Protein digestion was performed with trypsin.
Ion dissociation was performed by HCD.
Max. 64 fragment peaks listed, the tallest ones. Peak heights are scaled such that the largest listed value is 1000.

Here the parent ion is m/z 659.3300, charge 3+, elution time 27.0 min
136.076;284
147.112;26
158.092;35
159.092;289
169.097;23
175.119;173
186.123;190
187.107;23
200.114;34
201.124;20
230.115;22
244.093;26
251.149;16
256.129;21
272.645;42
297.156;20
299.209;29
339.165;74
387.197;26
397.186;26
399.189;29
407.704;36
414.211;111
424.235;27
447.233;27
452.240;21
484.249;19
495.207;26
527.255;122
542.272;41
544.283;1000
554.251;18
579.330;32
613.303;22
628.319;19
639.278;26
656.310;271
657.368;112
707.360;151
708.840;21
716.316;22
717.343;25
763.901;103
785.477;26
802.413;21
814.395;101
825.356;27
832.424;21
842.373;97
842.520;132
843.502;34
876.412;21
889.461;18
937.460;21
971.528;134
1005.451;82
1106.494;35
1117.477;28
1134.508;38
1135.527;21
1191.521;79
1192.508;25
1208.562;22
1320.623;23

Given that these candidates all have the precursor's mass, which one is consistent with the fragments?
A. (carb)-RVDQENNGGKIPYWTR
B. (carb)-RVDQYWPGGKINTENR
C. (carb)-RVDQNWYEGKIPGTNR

C - (carb)-RVDQNWYEGKIPGTNR.

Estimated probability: 99%
Annotation: 175.12: y_1, 447.23: y_4, 544.28: y_5, 272.65: y_5^2, 657.37: y_6, 971.53: y_9, 200.11: b_1, 414.21: b_3, 542.27: b_4, 656.31: b_5, 1005.45: b_7, 1134.51: b_8, 1191.52: b_9, 158.09: y_1-17, 527.26: y_5-17, 397.19: b_3-17, 639.28: b_5-17, 825.36: b_6-17, 1117.48: b_8-17, 628.32: a_5, 186.12: int. GK, 244.09: int. DQ, 256.13: int. PGT, 299.21: int. GKI, 136.08: Imm-Y, 159.09: Imm-W